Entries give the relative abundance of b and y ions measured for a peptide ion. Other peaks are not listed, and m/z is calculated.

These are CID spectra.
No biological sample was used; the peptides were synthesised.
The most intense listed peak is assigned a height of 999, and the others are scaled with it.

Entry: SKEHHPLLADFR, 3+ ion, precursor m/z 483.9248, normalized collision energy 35
216.134 20 b2
310.151 20 b5(2+)
322.187 539 y2
345.177 10 b3
415.219 120 b7(2+)
416.240 180 y7(2+)
437.214 10 y3
471.761 90 b8(2+)
507.280 20 b9(2+)
508.251 40 y4
553.299 40 y9(2+)
564.793 999 b10(2+)
617.820 80 y10(2+)
619.295 130 b5
621.336 100 y5
831.472 40 y7

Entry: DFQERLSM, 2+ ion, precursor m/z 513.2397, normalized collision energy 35
150.058 161 y1
237.090 606 y2
263.103 339 b2
338.656 18 b5(2+)
350.174 143 y3
382.192 571 y6(2+)
391.161 161 b3
395.198 89 b6(2+)
438.714 696 b7(2+)
455.726 178 y7(2+)
506.276 268 y4
520.204 125 b4
635.318 660 y5
676.305 250 b5
763.377 839 y6
789.389 945 b6
876.421 999 b7

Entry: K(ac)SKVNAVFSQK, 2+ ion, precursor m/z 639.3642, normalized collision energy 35
258.145 509 b2
275.171 130 y2
300.179 90 b5(2+)
304.674 110 y5(2+)
335.698 20 b6(2+)
340.192 60 y6(2+)
362.203 519 y3
385.232 60 b7(2+)
386.240 240 b3
397.214 50 y7(2+)
446.748 100 y8(2+)
458.766 150 b8(2+)
485.308 519 b4
502.282 360 b9(2+)
509.272 889 y4
510.795 759 y9(2+)
554.311 370 y10(2+)
566.311 170 b10(2+)
599.351 270 b5
608.340 999 y5
670.388 210 b6
679.377 420 y6
769.457 420 b7
793.420 589 y7
892.489 360 y8
916.525 290 b8
1003.557 170 b9
1020.584 150 y9
1107.616 50 y10
1131.616 40 b10

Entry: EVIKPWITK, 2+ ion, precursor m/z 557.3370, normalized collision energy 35
229.118 140 b2
248.160 140 y2
284.179 30 b5(2+)
342.202 40 b3
361.245 40 y3
386.739 70 y6(2+)
443.281 250 y7(2+)
470.297 20 b4
484.284 10 b8(2+)
492.816 170 y8(2+)
547.324 70 y4
644.377 999 y5
753.429 20 b6
772.472 300 y6
866.513 90 b7
885.556 320 y7
967.561 80 b8

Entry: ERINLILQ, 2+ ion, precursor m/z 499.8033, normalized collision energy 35
147.076 200 y1
260.160 719 y2
286.151 30 b2
370.227 50 b6(2+)
373.245 180 y3
399.235 30 b3
426.769 170 b7(2+)
435.282 20 y7(2+)
486.329 30 y4
513.278 30 b4
600.372 20 y5
626.362 250 b5
713.456 30 y6
739.446 999 b6
852.530 899 b7

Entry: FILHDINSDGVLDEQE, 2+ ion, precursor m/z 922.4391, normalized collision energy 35
276.119 60 y2
374.244 70 b3
405.162 70 y3
511.303 40 b4
520.189 130 y4
528.261 40 b9(2+)
556.772 20 b10(2+)
606.306 50 b11(2+)
626.330 80 b5
633.273 350 y5
662.848 70 b12(2+)
720.362 160 b13(2+)
732.341 200 y6
735.821 50 y13(2+)
739.414 250 b6
784.883 160 b14(2+)
789.362 280 y7
792.363 240 y14(2+)
848.912 959 b15(2+)
853.457 350 b7
904.389 889 y8
940.489 150 b8
991.421 170 y9
1055.516 330 b9
1105.464 170 y10
1112.537 190 b10
1211.605 999 b11
1218.548 50 y11
1324.690 729 b12
1333.575 10 y12
1439.717 290 b13
1470.634 50 y13
1568.759 250 b14
1583.718 20 y14

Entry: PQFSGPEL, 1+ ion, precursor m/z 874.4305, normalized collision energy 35
358.197 190 y3
373.187 440 b3
415.219 160 y4
460.219 180 b4
502.251 200 y5
517.241 400 b5
614.293 190 b6
649.319 919 y6
743.336 999 b7
777.378 80 y7

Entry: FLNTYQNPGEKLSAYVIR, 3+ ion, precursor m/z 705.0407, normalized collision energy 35
261.160 180 b2
288.203 40 y2
311.190 10 y5(2+)
375.203 80 b3
387.271 70 y3
411.248 20 y7(2+)
475.295 10 y8(2+)
476.250 70 b4
539.816 10 y9(2+)
550.335 240 y4
568.327 20 y10(2+)
616.854 40 y11(2+)
621.372 370 y5
639.314 340 b5
646.817 90 b11(2+)
673.875 979 y12(2+)
708.404 90 y6
737.904 180 y13(2+)
746.875 60 b13(2+)
767.372 250 b6
782.394 40 b14(2+)
819.436 270 y14(2+)
821.488 250 y7
863.925 50 b15(2+)
869.960 370 y15(2+)
881.415 20 b7
913.460 40 b16(2+)
926.981 999 y16(2+)
949.583 20 y8
970.002 10 b17(2+)
983.523 70 y17(2+)
1346.743 90 y12

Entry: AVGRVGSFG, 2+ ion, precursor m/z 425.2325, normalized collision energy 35
171.113 200 b2
223.108 110 y2
228.134 10 b3
310.140 40 y3
311.669 60 y6(2+)
340.180 30 y7(2+)
367.161 50 y4
384.235 80 b4
387.716 230 b8(2+)
389.714 70 y8(2+)
466.230 50 y5
483.304 80 b5
540.325 80 b6
622.331 120 y6
627.357 130 b7
679.352 999 y7

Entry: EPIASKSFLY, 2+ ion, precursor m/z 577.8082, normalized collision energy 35
182.081 880 y1
295.165 452 y2
411.224 24 b4
442.234 71 y3
464.761 547 y8(2+)
487.271 143 b9(2+)
513.287 24 y9(2+)
529.266 119 y4
657.361 880 y5
744.393 999 y6
815.430 690 y7
860.451 24 b8
928.514 95 y8
973.535 119 b9